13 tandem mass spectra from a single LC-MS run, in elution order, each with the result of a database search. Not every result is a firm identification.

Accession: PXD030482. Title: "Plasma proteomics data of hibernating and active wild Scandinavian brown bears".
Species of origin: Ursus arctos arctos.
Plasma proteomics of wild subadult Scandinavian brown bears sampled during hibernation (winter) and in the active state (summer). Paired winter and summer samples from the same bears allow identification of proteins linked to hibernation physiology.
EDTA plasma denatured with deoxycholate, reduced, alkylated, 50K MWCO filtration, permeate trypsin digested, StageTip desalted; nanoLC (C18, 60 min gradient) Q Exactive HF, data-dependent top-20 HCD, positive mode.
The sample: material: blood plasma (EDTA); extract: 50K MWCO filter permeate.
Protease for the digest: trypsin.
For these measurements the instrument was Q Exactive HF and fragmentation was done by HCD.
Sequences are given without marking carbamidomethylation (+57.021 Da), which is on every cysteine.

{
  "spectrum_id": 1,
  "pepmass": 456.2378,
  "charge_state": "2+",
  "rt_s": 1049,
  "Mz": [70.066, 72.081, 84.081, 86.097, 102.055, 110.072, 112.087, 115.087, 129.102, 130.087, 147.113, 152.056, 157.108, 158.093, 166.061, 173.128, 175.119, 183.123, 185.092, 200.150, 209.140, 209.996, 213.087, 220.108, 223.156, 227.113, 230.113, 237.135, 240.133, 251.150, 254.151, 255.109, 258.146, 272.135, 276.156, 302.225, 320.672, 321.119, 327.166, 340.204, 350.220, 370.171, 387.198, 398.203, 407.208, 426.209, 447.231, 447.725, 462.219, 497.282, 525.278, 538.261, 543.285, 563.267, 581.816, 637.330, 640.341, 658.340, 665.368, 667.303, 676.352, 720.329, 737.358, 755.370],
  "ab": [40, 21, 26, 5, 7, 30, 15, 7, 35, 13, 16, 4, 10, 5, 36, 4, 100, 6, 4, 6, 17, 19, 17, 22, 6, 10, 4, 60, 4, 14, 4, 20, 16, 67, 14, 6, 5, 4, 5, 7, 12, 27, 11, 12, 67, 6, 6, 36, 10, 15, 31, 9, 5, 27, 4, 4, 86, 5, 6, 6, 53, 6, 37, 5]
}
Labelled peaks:
70.066,imm P
72.081,imm V
112.087,imm R-NH3
157.108,y1-H2O
158.093,y1-NH3
175.119,y1
185.092,DP-CO internal
213.087,DP internal
254.151,PGV internal
255.109,b2-NH3
272.135,b2
320.672,y6^2
370.171,y3-NH3
387.198,y3
426.209,b4
447.231,parent-H2O^2
447.725,parent-NH3^2
497.282,a5
525.278,b5
543.285,y5
640.341,y6
720.329,b7-NH3
737.358,b7
755.370,y7
Likeliest peptide: RDPGVPDR
Chance of being right: 0.99
PTMs: none
Chemical formula: C37H62N14O13
Matched intensity: 49%
Bonds covered: 6 of 7
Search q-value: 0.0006
Termini: one end was not made by the enzyme

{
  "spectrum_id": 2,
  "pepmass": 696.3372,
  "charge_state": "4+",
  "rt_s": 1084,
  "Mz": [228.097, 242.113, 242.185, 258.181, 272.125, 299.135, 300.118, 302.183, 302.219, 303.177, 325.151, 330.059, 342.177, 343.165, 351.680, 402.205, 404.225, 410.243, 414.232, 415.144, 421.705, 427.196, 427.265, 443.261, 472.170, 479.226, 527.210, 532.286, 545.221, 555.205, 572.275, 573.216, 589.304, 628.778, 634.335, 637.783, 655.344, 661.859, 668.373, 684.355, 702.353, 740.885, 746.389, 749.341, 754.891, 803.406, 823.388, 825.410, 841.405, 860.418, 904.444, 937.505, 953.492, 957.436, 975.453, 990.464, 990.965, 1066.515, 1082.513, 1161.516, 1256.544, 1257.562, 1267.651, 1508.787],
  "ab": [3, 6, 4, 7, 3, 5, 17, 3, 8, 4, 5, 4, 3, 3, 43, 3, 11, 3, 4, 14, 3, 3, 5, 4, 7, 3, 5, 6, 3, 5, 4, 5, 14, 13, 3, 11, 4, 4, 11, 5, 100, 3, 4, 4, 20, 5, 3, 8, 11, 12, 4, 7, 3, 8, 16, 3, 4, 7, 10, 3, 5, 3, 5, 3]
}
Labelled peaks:
272.125,b3
325.151,b4-H2O
343.165,b4
404.225,y3
589.304,b6
749.341,y6
975.453,y17^2
Likeliest peptide: GDVAFVKDQTVMQNTAGRNTEDWAK with an M+1 precursor
Chance of being right: 0.55

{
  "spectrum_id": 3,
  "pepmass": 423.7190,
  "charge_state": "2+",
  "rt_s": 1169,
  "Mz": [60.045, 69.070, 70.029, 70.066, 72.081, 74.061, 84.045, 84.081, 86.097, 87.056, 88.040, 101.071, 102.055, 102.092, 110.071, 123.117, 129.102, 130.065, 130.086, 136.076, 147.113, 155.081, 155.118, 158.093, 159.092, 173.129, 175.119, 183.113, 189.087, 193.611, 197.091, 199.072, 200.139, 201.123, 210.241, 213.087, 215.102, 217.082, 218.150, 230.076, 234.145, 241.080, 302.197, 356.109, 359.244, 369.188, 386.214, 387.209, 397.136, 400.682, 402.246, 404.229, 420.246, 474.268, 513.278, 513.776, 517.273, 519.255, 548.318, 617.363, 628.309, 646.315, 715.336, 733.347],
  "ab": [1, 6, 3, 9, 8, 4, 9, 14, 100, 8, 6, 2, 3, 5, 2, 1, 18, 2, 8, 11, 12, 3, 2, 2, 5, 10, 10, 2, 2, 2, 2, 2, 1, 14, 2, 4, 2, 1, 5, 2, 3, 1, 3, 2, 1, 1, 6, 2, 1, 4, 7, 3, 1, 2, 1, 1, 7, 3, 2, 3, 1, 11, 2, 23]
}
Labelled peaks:
60.045,imm S
84.045,imm E-H2O
86.097,imm L/I
87.056,imm N
88.040,imm D
102.055,imm E
158.093,y1-NH3
173.129,a2
175.119,y1
183.113,b2-H2O
189.087,SE-CO internal
199.072,SE-H2O internal
201.123,b2
217.082,SE internal
230.076,DN internal
402.246,y3
517.273,y4
628.309,y5-H2O
646.315,y5
715.336,y6-H2O
733.347,y6
Likeliest peptide: ISEDNLR
Chance of being right: 0.99
PTMs: none
Chemical formula: C34H59N11O14
Matched intensity: 57%
Bonds covered: 5 of 6
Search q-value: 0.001

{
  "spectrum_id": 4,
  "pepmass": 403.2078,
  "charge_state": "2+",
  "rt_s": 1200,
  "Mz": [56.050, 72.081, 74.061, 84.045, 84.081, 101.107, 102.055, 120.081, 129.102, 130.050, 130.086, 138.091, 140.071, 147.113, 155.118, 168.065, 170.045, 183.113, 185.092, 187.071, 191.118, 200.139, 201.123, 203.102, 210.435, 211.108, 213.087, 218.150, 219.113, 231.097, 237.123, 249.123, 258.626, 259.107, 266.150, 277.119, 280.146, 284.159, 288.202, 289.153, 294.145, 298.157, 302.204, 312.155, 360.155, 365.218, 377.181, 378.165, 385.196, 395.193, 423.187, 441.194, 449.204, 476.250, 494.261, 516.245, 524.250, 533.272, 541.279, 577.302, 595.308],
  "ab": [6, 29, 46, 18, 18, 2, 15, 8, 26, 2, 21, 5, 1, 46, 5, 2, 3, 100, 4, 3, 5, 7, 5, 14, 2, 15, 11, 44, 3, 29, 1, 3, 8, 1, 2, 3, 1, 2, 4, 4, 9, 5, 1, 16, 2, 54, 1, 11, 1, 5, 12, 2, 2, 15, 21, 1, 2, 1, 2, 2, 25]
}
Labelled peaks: none made
Likeliest peptide: unidentified

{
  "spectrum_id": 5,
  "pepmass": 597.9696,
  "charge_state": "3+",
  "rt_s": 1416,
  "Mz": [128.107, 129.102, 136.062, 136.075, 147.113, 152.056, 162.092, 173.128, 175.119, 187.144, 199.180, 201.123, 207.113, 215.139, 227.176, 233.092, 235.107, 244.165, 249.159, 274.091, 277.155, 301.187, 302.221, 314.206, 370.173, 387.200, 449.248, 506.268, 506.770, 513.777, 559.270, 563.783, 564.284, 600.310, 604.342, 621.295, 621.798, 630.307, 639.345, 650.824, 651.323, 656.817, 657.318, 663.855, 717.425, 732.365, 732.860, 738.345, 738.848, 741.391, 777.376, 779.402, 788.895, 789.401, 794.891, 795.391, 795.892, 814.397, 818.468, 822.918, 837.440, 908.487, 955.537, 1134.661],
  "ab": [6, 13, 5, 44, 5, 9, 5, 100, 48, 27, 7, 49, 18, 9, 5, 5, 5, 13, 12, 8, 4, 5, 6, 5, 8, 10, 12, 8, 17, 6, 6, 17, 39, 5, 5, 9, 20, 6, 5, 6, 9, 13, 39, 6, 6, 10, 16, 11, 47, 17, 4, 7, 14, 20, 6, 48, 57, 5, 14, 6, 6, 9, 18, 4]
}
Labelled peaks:
175.119,y1
207.113,a2
235.107,b2
604.342,y6
663.855,y13^2
717.425,y7
779.402,y16^2
818.468,y8
822.918,y17^2
955.537,y9
Likeliest peptide: FSGSSSGNLHTLTISGAR
Chance of being right: 0.40

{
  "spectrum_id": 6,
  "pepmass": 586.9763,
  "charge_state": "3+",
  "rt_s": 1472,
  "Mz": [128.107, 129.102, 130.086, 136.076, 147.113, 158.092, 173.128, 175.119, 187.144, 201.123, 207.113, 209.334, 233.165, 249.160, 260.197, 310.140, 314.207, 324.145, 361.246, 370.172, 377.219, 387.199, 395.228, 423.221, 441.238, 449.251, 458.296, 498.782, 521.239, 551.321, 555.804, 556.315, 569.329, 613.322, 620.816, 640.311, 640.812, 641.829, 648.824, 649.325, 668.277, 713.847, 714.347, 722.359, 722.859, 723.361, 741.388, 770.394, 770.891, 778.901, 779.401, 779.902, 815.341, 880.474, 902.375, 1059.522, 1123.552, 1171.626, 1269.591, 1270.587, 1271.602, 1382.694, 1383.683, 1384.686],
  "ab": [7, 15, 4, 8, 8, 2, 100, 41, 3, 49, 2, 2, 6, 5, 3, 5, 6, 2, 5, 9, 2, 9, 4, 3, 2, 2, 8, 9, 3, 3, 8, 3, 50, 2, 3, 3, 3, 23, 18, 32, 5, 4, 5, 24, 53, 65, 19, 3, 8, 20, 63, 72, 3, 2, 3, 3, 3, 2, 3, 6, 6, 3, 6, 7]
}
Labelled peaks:
136.076,imm Y
158.092,y1-NH3
173.128,a2
175.119,y1
201.123,b2
314.207,b3
370.172,y3-NH3
387.199,y3
449.251,y8^2
498.782,y9^2
555.804,y10^2
613.322,y11^2
641.829,y12^2
649.325,b6
723.361,y13^2
741.388,y7
770.891,y14-H2O^2
779.902,y14^2
Likeliest peptide: TVIYGDNVRPSGIPDR
Chance of being right: 0.75

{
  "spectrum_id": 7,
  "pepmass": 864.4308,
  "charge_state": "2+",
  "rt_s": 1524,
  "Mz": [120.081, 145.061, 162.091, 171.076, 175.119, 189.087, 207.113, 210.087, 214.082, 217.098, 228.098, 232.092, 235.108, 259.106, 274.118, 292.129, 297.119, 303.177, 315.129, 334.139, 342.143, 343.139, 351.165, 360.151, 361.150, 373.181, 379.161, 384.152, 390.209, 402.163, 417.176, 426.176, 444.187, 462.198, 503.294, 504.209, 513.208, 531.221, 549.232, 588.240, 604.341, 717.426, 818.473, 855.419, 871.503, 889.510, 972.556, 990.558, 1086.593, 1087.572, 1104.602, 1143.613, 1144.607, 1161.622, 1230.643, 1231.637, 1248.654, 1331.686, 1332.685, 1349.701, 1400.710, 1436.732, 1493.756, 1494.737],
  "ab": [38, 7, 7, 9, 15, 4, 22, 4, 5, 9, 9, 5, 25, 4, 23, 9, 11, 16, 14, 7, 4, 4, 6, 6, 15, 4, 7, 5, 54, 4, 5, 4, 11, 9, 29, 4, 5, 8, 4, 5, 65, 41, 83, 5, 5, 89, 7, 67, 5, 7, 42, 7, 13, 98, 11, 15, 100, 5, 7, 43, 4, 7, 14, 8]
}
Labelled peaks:
120.081,imm F
145.061,SG internal
171.076,ST-H2O internal
175.119,y1
189.087,ST internal
207.113,a2
214.082,SGS-H2O internal
217.098,b2-H2O
232.092,SGS internal
235.108,b2
259.106,SGN internal
274.118,b3-H2O
292.129,b3
303.177,y3
351.165,a4
360.151,TSGN internal
361.150,b4-H2O
373.181,y4-NH3
379.161,b4
390.209,y4
462.198,b5-H2O
503.294,y5
549.232,b6-H2O
604.341,y6
717.426,y7
818.473,y8
855.419,parent-H2O^2
871.503,y9-H2O
889.510,y9
972.556,y10-H2O
990.558,y10
1086.593,y11-H2O
1087.572,y11-NH3
1104.602,y11
1143.613,y12-H2O
1161.622,y12
1230.643,y13-H2O
1231.637,y13-NH3
1248.654,y13
1331.686,y14-H2O
1332.685,y14-NH3
1349.701,y14
1436.732,y15
1493.756,y16
Likeliest peptide: FSGSTSGNTATLTISGAR
Chance of being right: 0.75

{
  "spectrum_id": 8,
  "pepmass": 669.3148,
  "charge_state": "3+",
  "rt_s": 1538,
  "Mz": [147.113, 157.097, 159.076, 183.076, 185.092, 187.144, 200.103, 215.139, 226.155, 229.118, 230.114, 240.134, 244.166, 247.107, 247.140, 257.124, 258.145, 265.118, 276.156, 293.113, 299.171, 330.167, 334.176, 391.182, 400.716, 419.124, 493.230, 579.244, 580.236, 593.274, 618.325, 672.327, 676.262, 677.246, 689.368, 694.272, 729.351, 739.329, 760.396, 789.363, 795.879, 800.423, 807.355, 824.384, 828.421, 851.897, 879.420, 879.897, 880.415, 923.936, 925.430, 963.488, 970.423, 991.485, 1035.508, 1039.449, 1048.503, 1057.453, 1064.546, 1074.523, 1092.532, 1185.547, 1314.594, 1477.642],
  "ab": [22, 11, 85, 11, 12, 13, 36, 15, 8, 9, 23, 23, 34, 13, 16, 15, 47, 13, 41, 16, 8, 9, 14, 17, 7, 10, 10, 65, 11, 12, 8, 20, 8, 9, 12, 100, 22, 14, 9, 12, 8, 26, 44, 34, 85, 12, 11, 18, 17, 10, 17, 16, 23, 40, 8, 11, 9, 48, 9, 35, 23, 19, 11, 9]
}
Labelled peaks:
147.113,y1
159.076,b2
200.103,AQ internal
229.118,LN(+0.98) internal
230.114,b3
257.124,AQG internal
258.145,y2-H2O
265.118,YE-CO internal
276.156,y2
293.113,YE internal
299.171,QGL internal
334.176,GLY internal
391.182,y3
419.124,N(+0.98)GMD internal
579.244,y5
593.274,y10^2
676.262,y6-H2O
677.246,y6-NH3
694.272,y6
739.329,y12^2
795.879,y13^2
807.355,y7
824.384,y14^2
879.897,y15-NH3^2
923.936,y16^2
970.423,y8
1035.508,b10
1039.449,y9-H2O
1057.453,y9
1185.547,y10
1314.594,y11
1477.642,y12
Likeliest peptide: SAAQGLYEKSYLN(+0.98)GMDEK with an M+1 precursor
Chance of being right: 0.80

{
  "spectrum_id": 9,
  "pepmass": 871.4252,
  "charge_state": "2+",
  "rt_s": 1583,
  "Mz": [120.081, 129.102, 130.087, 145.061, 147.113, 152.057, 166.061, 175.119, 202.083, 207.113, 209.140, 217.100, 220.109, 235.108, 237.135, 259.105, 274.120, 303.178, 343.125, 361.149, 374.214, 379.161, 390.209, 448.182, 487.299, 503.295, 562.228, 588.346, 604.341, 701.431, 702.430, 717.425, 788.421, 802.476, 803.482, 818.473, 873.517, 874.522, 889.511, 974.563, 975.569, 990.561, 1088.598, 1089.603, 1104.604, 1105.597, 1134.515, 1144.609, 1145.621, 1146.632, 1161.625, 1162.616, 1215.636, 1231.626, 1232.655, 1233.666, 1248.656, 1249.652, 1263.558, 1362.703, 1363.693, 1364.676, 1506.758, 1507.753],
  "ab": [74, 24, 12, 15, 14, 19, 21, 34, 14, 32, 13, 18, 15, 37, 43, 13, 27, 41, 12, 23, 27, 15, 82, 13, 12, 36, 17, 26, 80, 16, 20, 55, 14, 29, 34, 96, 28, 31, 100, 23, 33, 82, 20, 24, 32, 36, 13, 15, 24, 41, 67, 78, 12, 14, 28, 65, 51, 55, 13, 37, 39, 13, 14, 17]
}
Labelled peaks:
120.081,imm F
145.061,SG internal
175.119,y1
202.083,SN internal
207.113,a2
217.100,b2-H2O
235.108,b2
259.105,GSN internal
274.120,b3-H2O
303.178,y3
361.149,b4-H2O
379.161,b4
390.209,y4
503.295,y5
562.228,b6-H2O
604.341,y6
717.425,y7
818.473,y8
889.511,y9
990.561,y10
1104.604,y11
1161.625,y12
1231.626,y13-NH3
1248.656,y13
1249.652,y13 iso1
1362.703,y14
1506.758,y16
1507.753,y16 iso1
Likeliest peptide: FSGSNSGNTATLTISGAR with an M+1 precursor
Chance of being right: 0.85
PTMs: none
Chemical formula: C71H117N23O28
Matched intensity: 57%
Bonds covered: 14 of 17

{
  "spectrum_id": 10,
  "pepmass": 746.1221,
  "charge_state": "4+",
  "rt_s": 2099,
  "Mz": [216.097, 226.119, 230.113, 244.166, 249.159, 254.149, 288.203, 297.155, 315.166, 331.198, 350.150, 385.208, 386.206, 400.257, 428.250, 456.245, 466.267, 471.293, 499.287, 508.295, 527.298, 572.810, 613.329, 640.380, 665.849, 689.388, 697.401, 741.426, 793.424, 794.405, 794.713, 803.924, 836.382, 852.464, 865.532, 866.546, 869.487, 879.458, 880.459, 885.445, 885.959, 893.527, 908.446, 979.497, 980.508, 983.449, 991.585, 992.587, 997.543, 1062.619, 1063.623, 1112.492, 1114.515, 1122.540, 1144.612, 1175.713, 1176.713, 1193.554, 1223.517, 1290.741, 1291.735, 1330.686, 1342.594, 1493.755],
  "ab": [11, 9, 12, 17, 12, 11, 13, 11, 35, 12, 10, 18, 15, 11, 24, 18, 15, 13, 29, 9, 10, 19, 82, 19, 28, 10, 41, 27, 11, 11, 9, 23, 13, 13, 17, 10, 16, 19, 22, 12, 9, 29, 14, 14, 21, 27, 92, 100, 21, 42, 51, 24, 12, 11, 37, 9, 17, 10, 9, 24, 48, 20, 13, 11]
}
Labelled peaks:
244.166,y2
331.198,y3
572.810,y10^2
613.329,y6
665.849,y11^2
741.426,y7
803.924,y13^2
852.464,y8-NH3
869.487,y8
980.508,y9-NH3
997.543,y9
1122.540,y19^2
1144.612,y10
1193.554,b12-H2O
1330.686,y11
1493.755,y12
Likeliest peptide: ASQSLLHSN(+0.98)GNTYLYWFQQKPGQSPK with an M+1 precursor
Chance of being right: 0.75
Alternative assignments: ASQSLLHSNGN(+0.98)TYLYWFQQKPGQSPK with an M+1 precursor, probability 0.15

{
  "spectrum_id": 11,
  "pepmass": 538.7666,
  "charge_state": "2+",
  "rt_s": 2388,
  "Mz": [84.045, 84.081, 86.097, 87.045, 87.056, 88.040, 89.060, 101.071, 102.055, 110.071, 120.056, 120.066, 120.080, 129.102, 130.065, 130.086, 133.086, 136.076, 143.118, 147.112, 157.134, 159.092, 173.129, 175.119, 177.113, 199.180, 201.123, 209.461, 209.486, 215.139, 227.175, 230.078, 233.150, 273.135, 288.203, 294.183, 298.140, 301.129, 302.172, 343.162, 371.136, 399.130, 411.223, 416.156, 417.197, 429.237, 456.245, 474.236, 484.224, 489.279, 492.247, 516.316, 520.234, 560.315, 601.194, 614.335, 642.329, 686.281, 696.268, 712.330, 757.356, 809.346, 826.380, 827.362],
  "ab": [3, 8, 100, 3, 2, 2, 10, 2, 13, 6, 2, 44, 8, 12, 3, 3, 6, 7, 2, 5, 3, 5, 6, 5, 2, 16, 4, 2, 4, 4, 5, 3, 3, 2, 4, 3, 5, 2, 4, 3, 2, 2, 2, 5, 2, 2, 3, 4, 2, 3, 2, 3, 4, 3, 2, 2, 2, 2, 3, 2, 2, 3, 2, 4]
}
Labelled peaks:
86.097,imm L/I
87.056,imm N
88.040,imm D
102.055,y1-H2O
120.066,y1
159.092,imm W
173.129,SL-CO internal
199.180,a2
201.123,SL internal
215.139,y2-H2O
227.175,b2
230.078,DN internal
233.150,y2
273.135,NW-CO internal
301.129,NW internal
302.172,y3-H2O
343.162,LDN internal
416.156,DNW internal
417.197,y4-H2O
456.245,b4
642.329,b5
757.356,b6
826.380,b7-H2O
827.362,b7-NH3
Likeliest peptide: LLDNWDSLT
Chance of being right: 0.99
PTMs: none
Chemical formula: C48H73N11O17
Matched intensity: 62%
Bonds covered: 6 of 8
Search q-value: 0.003
Termini: one end was not made by the enzyme

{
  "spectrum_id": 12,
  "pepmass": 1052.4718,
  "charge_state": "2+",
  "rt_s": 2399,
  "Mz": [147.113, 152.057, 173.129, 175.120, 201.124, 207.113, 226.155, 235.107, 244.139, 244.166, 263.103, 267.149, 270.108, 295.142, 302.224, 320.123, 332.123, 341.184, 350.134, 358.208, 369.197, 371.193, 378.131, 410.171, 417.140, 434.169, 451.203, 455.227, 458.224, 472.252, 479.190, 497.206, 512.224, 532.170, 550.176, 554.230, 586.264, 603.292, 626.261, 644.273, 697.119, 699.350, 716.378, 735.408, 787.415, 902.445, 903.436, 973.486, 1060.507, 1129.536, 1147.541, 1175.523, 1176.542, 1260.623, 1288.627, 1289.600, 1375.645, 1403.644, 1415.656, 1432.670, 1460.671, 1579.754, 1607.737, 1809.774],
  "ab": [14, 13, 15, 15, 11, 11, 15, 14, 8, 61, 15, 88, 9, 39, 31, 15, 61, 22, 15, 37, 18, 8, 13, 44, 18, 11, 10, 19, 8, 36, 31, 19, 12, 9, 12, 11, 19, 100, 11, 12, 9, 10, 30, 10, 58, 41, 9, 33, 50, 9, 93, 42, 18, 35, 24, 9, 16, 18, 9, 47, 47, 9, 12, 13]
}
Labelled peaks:
147.113,y1
207.113,SF-CO internal
226.155,y2-H2O
235.107,SF internal
244.166,y2
263.103,FD internal
267.149,a2
295.142,b2
320.123,FGD internal
332.123,FDS-H2O internal
341.184,y3-NH3
350.134,FDS internal
358.208,y3
371.193,ADAI internal
410.171,b3
455.227,y4-NH3
472.252,y4
479.190,b4-H2O
497.206,b4
586.264,y5-NH3
603.292,y5
626.261,b5-H2O
644.273,b5
699.350,y6-NH3
716.378,y6
787.415,y7
902.445,y8
973.486,y9
1060.507,y10
1288.627,y12
1403.644,y13
1460.671,y14
1607.737,y15
Likeliest peptide: FFDSFGDLS(+27.99)SADAIMNNPK
Chance of being right: 0.45

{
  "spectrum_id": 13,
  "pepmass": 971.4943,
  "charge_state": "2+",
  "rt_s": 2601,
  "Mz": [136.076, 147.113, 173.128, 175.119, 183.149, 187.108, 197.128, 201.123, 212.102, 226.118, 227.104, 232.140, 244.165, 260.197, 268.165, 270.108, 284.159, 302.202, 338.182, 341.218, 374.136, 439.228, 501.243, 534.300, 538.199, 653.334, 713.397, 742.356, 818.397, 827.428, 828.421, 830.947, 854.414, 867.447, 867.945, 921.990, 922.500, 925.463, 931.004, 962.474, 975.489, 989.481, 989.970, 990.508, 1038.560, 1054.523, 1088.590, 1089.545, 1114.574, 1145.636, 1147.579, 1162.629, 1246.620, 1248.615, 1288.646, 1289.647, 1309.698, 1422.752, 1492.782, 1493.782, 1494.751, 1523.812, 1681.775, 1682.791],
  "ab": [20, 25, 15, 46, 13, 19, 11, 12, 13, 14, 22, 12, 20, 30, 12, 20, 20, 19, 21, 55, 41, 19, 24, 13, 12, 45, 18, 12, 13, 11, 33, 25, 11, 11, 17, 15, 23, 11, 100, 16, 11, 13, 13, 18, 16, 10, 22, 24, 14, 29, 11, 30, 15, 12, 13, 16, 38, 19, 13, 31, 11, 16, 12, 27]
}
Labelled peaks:
147.113,y1
260.197,y2
501.243,b5
653.334,y5
713.397,b7
828.421,b8
854.414,y7
962.474,parent-H2O^2
975.489,b9
1088.590,b10
1114.574,y9
1289.647,b12
1682.791,b15
Likeliest peptide: RAGTDVIN(+0.98)FLSNFMDLK
Chance of being right: 0.99
PTMs: deamidation on N8
Chemical formula: C86H136N22O27S
Matched intensity: 22%
Bonds covered: 8 of 16
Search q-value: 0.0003